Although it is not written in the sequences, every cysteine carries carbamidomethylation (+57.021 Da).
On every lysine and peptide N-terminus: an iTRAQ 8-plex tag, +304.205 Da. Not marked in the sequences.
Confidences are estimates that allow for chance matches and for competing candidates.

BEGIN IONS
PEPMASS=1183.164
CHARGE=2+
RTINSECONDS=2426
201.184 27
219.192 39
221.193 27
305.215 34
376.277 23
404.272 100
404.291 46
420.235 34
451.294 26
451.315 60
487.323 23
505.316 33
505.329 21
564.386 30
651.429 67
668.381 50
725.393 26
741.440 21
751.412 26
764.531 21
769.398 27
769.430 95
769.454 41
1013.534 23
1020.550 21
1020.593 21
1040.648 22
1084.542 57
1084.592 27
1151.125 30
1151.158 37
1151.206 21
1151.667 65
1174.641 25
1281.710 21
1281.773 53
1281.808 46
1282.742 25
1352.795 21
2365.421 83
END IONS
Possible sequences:
* VTYTPM(+15.99)APGSYLISIK [almost certain]
Molecular formula: C95[13C]14H177N23[15N]2O30S | Monoisotopic mass: 2364.3224 Da | Explained intensity: 54% | Bonds covered: 10 of 15 | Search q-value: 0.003 | Protein: Calponin-homology (CH) domain-containing protein (FLNA, A0ABI7VSR4) | Location: 2485-2500 | Species: Felis catus | Observed mass: 2364.313 Da | Stretches of unproven order: P5-M6, P8-S10, Y11-L12, S14-I15
Assignments:
- 376.277: a1
- 404.272: b1
- 451.315: y1
- 487.323: b2-H2O
- 505.329: b2
- 651.429: y3
- 668.381: b3
- 741.440: a4
- 751.412: b4-H2O
- 764.531: y4
- 769.430: b4
- 1013.534: b6
- 1040.648: y6
- 1084.542: b7
- 1151.158: parent-CH4SO^2
- 1151.667: parent-CH4SO^2 isotope
- 1174.641: parent-NH3^2
- 1281.773: y9
- 1352.795: y10

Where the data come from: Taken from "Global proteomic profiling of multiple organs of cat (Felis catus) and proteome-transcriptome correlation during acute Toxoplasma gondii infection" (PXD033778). This one is from Felis catus. Digestion enzyme: trypsin. Data were collected on TripleTOF 5600.